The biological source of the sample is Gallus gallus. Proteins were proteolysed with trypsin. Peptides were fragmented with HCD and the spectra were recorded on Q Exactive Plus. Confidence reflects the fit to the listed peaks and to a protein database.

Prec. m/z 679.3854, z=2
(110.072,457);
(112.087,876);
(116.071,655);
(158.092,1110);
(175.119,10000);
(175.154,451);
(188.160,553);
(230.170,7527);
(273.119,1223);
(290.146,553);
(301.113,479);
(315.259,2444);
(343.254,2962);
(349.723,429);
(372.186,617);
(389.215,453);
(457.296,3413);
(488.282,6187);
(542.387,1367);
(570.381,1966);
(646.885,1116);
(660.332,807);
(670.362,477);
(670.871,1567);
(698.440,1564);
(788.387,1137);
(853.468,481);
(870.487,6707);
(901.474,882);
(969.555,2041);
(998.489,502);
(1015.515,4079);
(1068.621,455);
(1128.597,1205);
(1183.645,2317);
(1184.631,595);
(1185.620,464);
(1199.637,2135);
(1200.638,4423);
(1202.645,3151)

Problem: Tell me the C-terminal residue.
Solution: Arginine (R).

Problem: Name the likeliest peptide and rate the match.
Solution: (tmt)-INIQGDVVDR
Conf.: almost certain
Could also be: -

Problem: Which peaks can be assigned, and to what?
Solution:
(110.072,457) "none";
(112.087,876) "imm. R-NH3";
(116.071,655) "none";
(158.092,1110) "y1-NH3";
(175.119,10000) "y1";
(175.154,451) "none";
(188.160,553) "none";
(230.170,7527) "whole tag";
(273.119,1223) "y2-NH3";
(290.146,553) "y2";
(301.113,479) "QGD internal";
(315.259,2444) "a1";
(343.254,2962) "b1";
(349.723,429) "none";
(372.186,617) "y3-NH3";
(389.215,453) "y3";
(457.296,3413) "b2";
(488.282,6187) "y4";
(542.387,1367) "a3";
(570.381,1966) "b3";
(646.885,1116) "none";
(660.332,807) "y6";
(670.362,477) "none";
(670.871,1567) "precursor-NH3++";
(698.440,1564) "b4";
(788.387,1137) "y7";
(853.468,481) "b6-NH3";
(870.487,6707) "b6";
(901.474,882) "y8";
(969.555,2041) "b7";
(998.489,502) "y9-NH3";
(1015.515,4079) "y9";
(1068.621,455) "b8";
(1128.597,1205) "none";
(1183.645,2317) "b9";
(1184.631,595) "none";
(1185.620,464) "none";
(1199.637,2135) "none";
(1200.638,4423) "none";
(1202.645,3151) "none"

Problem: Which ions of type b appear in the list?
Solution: b1, b2, b3, b4, b6, b7, b8 and b9.